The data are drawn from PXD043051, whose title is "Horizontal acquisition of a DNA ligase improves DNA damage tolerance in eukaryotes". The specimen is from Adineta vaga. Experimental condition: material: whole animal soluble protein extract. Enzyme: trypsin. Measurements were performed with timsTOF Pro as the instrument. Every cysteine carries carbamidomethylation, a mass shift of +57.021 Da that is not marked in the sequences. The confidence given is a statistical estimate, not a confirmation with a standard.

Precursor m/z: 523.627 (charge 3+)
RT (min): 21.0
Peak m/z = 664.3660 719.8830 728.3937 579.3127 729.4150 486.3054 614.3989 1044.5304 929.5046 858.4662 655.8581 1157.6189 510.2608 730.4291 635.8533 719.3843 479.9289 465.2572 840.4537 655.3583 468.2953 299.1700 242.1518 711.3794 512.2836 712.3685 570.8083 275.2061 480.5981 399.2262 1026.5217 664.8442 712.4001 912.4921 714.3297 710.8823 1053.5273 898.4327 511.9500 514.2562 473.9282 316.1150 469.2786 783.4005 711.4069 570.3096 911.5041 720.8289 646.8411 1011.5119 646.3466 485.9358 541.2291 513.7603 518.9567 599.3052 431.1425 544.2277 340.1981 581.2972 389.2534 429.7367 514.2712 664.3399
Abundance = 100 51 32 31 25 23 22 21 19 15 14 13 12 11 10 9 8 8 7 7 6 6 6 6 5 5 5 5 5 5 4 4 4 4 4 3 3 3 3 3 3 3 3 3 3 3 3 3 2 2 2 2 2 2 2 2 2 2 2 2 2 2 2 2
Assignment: LQGLLDAEDKPNKK
Match confidence: 99%
Not ruled out: nothing close
Elemental formula: C68H117N19O23
Explained intensity: 82%
Bond coverage: 12 of 13
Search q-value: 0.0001
Measured neutral mass: 1567.859 Da
Order not shown by the fragments: none
Peak labels: y12^2 = 664.3660, y13-NH3^2 = 719.8830, y13^2 = 728.3937, y10^2 = 579.3127, y6 = 729.4150, y4 = 486.3054, y5 = 614.3989, y9 = 1044.5304, y8 = 929.5046, y7 = 858.4662, y12-NH3^2 = 655.8581, y10 = 1157.6189, y11^2 = 635.8533, y13-H2O^2 = 719.3843, y8^2 = 465.2572, b8 = 840.4537, y12-H2O^2 = 655.3583, y4-H2O = 468.2953, b3 = 299.1700, b2 = 242.1518, y10-NH3^2 = 570.8083, y2 = 275.2061, int. GLLD = 399.2262, y9-H2O = 1026.5217, y6-NH3 = 712.4001, y8-NH3 = 912.4921, y9-NH3^2 = 514.2562, int. DAE = 316.1150, y4-NH3 = 469.2786, b7 = 711.4069, y10-H2O^2 = 570.3096, y8-H2O = 911.5041, y13^3 = 485.9358, y9-H2O^2 = 513.7603, int. DAED = 431.1425, int. KPN = 340.1981, y3 = 389.2534, y7^2 = 429.7367